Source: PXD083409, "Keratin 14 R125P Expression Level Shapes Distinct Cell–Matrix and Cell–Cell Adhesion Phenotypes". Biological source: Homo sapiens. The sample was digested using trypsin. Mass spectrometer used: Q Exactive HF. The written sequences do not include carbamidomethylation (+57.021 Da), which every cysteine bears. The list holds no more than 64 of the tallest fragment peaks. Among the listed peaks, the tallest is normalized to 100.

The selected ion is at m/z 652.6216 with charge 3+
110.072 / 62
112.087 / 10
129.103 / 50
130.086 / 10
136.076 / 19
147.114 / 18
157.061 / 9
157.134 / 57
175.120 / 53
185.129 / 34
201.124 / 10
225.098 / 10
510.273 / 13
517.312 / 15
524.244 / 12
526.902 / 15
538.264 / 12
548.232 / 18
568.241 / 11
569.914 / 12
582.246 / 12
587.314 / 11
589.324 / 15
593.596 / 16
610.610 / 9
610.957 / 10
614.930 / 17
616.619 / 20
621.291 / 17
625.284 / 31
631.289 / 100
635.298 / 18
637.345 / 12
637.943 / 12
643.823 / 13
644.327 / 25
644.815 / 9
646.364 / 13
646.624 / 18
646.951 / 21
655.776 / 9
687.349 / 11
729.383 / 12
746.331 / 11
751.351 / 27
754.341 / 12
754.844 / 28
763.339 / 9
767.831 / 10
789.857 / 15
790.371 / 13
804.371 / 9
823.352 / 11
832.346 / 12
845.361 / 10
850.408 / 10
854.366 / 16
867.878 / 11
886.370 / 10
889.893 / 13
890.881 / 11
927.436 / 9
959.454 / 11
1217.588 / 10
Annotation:
  175.120 y1
  517.312 y4
  548.232 y14³⁺
  886.370 y15²⁺
  614.930 y16³⁺
  185.129 b2
  538.264 b5
  854.366 y15-CH4SO²⁺
  157.134 a2
  510.273 a5
  631.289 p-CH4SO³⁺
  646.624 p-H2O³⁺
  646.951 p-NH3³⁺
  110.072 immonium H
  112.087 immonium R-NH3
Suggested sequence: LAESHVESASNM[Oxidation]EQLTR and a calcium ion in place of two protons (+37.947 Da), position not fixed by the fragments - possible
Precursor neutral mass: 1954.843 Da